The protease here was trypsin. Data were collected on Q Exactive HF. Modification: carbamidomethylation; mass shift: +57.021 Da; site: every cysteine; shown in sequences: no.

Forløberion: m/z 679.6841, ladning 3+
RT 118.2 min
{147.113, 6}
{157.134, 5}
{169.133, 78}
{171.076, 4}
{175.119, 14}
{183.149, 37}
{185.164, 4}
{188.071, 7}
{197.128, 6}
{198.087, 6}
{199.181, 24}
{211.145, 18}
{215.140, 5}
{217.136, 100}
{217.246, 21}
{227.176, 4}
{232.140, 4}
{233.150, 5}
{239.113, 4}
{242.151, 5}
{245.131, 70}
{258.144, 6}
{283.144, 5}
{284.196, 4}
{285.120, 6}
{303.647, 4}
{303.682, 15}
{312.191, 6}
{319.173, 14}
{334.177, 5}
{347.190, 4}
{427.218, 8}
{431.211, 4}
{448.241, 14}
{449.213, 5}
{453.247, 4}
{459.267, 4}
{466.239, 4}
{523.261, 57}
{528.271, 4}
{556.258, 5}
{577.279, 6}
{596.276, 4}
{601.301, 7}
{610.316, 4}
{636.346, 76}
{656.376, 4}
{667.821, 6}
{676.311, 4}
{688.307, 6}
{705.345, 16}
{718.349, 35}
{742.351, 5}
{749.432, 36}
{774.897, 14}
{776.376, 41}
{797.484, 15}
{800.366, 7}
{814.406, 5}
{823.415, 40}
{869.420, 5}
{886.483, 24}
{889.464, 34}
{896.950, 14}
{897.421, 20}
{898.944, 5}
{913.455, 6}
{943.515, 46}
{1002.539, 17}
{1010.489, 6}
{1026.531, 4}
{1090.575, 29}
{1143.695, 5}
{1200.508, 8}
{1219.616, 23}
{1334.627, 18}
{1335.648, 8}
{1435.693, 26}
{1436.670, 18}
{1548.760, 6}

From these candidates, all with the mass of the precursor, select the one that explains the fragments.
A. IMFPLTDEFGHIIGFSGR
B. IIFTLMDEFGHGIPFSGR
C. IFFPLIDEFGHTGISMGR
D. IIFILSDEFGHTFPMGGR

It's A: IMFPLTDEFGHIIGFSGR. Per candidate, the matched b and y ions number 21 for A, 5 for B, 3 for C and 3 for D.

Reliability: probable
Assigned peaks:
175.119,y1
232.140,y2
319.173,y3
466.239,y4
523.261,y5
636.346,y6
749.432,y7
886.483,y8
943.515,y9
1090.575,y10
1219.616,y11
610.316,y11++
1334.627,y12
667.821,y12++
1435.693,y13
718.349,y13++
1548.760,y14
774.897,y14++
823.415,y15++
896.950,y16++
245.131,b2
449.213,y4-NH3
601.301,y11-H2O++
814.406,y15-H2O++
217.136,a2
183.149,internal PL-CO
197.128,internal LT-H2O
199.181,internal II-CO
211.145,internal PL
215.140,internal LT
227.176,internal II
284.196,internal IIG
312.191,internal PLT
427.218,internal PLTD
556.258,internal PLTDE
Probably mixed in: LGYFDEMKESLSQSVILAQETAEK, 4+, precursor 679.84. Ions: y1 147.113, b3 334.177, y3 347.190, y4 448.241, y5 577.279, y7 776.376, y8 889.464, y9 1002.539